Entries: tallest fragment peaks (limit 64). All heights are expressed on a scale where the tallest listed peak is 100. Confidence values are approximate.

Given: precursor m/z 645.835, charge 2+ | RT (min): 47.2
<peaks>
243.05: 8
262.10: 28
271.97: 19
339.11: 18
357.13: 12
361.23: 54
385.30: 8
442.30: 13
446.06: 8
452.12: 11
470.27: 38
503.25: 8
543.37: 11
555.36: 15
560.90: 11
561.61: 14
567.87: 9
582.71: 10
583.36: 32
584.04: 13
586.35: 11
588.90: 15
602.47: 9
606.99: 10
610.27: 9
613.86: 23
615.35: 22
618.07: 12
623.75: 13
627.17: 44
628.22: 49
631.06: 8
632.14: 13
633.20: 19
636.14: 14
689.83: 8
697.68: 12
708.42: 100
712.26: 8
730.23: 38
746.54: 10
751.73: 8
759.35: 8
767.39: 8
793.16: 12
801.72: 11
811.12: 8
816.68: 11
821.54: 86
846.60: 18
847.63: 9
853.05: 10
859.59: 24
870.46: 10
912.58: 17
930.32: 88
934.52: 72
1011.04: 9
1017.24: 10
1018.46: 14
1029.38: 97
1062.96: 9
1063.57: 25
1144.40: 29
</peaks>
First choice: GGLELLM(ox)EAVDK (prob. 99%)
Modified residues: oxidation on M7 | Calculated monoisotopic mass: 1289.6537 Da | Bonds covered: 10 of 11 | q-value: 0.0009 | Residues the ladder does not order: none
Assigned peaks:
- y6, 708.42
- b10, 1029.38
- b9, 930.32
- y7, 821.54
- y8, 934.52
- y3, 361.23
- b5, 470.27
- b7, 730.23
- b6, 583.36
- b11, 1144.40
- y2, 262.10
- y9, 1063.57
- b8, 859.59
- b4-18, 339.11
- b9-18, 912.58
- y10^2, 588.90
- a5, 442.30
- b4, 357.13
- b5-18, 452.12
- y5-18, 543.37

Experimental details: The peptides result from digestion with trypsin. Fragmentation used: CID. Fragments were measured at unit resolution, so match them within 0.5 m/z.